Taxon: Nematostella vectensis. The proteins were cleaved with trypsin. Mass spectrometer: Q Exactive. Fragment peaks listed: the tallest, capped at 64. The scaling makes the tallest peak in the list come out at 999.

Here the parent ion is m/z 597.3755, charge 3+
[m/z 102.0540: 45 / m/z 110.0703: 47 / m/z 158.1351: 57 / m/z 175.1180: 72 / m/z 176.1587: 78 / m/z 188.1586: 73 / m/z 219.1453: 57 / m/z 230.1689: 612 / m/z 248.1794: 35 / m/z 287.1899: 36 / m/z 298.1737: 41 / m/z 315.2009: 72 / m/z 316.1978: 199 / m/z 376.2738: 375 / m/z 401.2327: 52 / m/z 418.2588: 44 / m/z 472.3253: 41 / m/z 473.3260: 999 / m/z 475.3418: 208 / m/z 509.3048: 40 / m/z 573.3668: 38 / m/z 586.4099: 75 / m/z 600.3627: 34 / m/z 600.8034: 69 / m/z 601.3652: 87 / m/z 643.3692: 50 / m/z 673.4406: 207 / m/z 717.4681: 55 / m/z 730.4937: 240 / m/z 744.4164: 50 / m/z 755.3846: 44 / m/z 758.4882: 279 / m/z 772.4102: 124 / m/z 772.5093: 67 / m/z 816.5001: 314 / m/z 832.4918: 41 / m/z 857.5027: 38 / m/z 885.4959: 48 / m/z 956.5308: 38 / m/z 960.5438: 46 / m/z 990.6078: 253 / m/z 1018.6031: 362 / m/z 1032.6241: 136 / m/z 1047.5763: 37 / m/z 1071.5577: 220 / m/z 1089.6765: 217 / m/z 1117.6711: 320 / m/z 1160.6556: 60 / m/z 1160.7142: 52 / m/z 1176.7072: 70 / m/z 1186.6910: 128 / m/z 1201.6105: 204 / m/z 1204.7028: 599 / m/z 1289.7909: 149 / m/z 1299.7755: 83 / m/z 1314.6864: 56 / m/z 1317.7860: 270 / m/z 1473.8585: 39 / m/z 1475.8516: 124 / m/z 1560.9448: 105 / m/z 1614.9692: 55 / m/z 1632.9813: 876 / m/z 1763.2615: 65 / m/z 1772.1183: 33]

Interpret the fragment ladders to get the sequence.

The neutral mass calculated from the precursor m/z 597.3755 and charge 3+ is 1789.105 Da.

Series: y; read from: C-terminus; start: water plus a proton (19.018):
y1 376.2738: +357.2560 = K(+229.16)
y2 473.3260: +97.0522 = P
y3 586.4099: +113.0839 = L/I
y4 673.4406: +87.0307 = S
y5 772.5093: +99.0687 = V
y7 1032.6241: +260.1148 = a gap that could be L/I + M(+15.99), or P + Y
From the last y ion up to MH+: 757.49 = a gap, not read here

b fragments, read from the N-terminus, starting with one proton (1.007):
b1 287.1899: +286.1826 = G with the terminal +229.16
b2 401.2327: +114.0428 = N
b3 758.4882: +357.2555 = K(+229.16)
b5 1018.6031: +260.1149 = a gap that could be L/I + M(+15.99), or P + Y
b6 1117.6711: +99.0680 = V
b7 1204.7028: +87.0317 = S
b8 1317.7860: +113.0832 = L/I
Interval from the last b ion to the full peptide (MH+ less H2O): 454.32 = a gap that could be K(+229.16) + P

From these steps alone: (tmt)-GNK(tmt)<260.1149>VSLPK(tmt). Leu and Ile weigh the same, so both are written L.

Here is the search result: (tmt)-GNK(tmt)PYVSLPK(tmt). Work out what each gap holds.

260.1149: PY, 260.116 by calculation
Whole peptide: calculated 1789.107 Da, measured 1789.105.

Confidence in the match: high, 99%
Peak assignments: y2 (473.3260) | cleaved tag (230.1689) | b7 (1204.7028) | y1 (376.2738) | b5 (1018.6031) | b6 (1117.6711) | b3 (758.4882) | b8 (1317.7860) | a5 (990.6078) | a3 (730.4937) | a6 (1089.6765) | y4 (673.4406) | a8 (1289.7909) | y7 (1032.6241) | b7-H2O (1186.6910) | b8-H2O (1299.7755) | y3 (586.4099) | a7 (1176.7072) | y5 (772.5093) | b2 (401.2327) | int(SLP) (298.1737) | b1 (287.1899)